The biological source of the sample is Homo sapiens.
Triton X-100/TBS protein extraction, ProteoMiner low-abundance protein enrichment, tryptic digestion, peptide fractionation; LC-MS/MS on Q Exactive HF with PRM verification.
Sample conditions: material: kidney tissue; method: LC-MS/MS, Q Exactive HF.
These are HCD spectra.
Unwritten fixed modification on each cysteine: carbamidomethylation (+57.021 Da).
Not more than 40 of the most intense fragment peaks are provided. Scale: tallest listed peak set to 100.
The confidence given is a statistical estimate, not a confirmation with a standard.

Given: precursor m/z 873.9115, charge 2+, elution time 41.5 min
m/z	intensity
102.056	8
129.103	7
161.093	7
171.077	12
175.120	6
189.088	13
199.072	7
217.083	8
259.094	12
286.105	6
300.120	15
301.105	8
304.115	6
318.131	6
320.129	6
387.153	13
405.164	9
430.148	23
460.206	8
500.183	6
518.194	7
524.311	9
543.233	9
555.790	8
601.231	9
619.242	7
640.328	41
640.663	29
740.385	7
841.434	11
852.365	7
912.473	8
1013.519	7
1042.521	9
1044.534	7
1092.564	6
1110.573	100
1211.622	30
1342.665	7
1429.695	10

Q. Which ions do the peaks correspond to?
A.
mz,ion
102.056,E immonium
129.103,y1-H2O
161.093,a2
171.077,b2-H2O
189.088,b2
199.072,internal SE-H2O
217.083,internal SE
286.105,internal SES-H2O
300.120,b3-H2O
304.115,internal SES
318.131,b3
320.129,internal SMT
387.153,b4-H2O
405.164,b4
518.194,b5-H2O
524.311,y4
555.790,y10^2+
619.242,b6-H2O
740.385,y6
841.434,y7
912.473,y8
1013.519,y9
1092.564,y10-H2O
1110.573,y10
1211.622,y11
1342.665,y12
1429.695,y13

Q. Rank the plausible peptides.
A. TSESMTPTATSETYLK [99%]

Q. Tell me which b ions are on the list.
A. b2, b3 and b4.

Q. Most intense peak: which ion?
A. You are looking at y10 at m/z 1110.573, which corresponds to the last 10 residues (PTATSETYLK), charge 1+.